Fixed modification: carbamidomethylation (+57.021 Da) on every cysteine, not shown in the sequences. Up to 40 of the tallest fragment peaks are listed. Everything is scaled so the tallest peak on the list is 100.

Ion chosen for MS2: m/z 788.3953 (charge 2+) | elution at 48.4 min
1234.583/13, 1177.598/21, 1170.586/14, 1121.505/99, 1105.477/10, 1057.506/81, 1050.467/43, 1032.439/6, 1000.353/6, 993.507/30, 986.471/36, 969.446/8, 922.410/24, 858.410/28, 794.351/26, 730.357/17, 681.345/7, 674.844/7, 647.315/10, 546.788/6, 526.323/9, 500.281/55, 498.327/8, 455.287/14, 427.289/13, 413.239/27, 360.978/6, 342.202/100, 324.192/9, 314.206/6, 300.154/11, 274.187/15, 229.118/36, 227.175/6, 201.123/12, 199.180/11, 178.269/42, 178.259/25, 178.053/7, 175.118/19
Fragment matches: 175.118 (y1 +R), 274.187 (y2 +V), 500.281 (y4 +PE), 647.315 (y5 +M(+15.99)), 794.351 (y6 +M(+15.99)), 922.410 (y7 +Q), 1050.467 (y8 +Q), 1121.505 (y9 +A), 1234.583 (y10 +I), 229.118 (b2 +LD), 342.202 (b3 +L), 455.287 (b4 +I), 526.323 (b5 +A), 730.357 (y6-CH4SO), 858.410 (y7-CH4SO), 986.471 (y8-CH4SO), 1057.506 (y9-CH4SO), 1170.586 (y10-CH4SO), 324.192 (b3-H2O), 201.123 (a2), 314.206 (a3), 427.289 (a4), 498.327 (a5), 199.180 (internal LI-CO), 227.175 (internal LI), 413.239 (internal DLIA)
Best match: LDLIAQQM(+15.99)M(+15.99)PEVR (confidence 0.99)
Calculated mass: 1574.7797 Da
Precursor neutral mass: 1574.776 Da
Order not fixed by the main ion series: L1-D2, P10-E11

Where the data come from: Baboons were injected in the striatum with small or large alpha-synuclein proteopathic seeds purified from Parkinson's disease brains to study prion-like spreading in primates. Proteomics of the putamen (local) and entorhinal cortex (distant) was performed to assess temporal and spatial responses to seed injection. Recorded for this sample: organism: Papio (baboon). Digestion: trypsin. MS instrument: Orbitrap Fusion Lumos | fragmentation: HCD.